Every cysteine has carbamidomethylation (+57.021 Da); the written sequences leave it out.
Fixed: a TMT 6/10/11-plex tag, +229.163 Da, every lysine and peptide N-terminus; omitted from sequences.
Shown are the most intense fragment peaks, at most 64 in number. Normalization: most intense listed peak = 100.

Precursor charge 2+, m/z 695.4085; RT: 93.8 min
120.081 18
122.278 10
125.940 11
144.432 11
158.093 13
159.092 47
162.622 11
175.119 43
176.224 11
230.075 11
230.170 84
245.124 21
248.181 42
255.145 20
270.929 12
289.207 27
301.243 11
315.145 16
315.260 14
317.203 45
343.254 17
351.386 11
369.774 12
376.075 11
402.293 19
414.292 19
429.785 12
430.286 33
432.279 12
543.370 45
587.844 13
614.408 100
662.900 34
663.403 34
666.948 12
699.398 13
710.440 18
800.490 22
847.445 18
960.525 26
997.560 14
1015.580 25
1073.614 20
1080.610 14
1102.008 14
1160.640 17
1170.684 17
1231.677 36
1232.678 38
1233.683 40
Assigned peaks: y1-NH3 (158.093); imm(W) (159.092); y1 (175.119); intact tag (230.170); y2-NH3 (245.124); a1 (289.207); int WQ (315.145); b1 (317.203); a2 (402.293); b2 (430.286); b3 (543.370); b4 (614.408); b5 (800.490); y7 (847.445); y8 (960.525); b7-H2O (997.560); b7 (1015.580); y9 (1073.614)
ID: SLLAWQSLSR
Certainty: 99%
Modifications: only the fixed ones
Monoisotopic mass: 1388.7979 Da
Error: +3.3 ppm
Matched intensity: 52%
Bond coverage: 7 of 9
Source protein: Plectin (Plec, Q9QXS1)
Organism: Mus musculus
Neutral mass: 1388.802 Da

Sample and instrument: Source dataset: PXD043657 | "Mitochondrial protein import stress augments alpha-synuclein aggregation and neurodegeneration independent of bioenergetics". This one is from Mus musculus. Enzyme used for proteolysis: trypsin. Spectra from Orbitrap Fusion Lumos.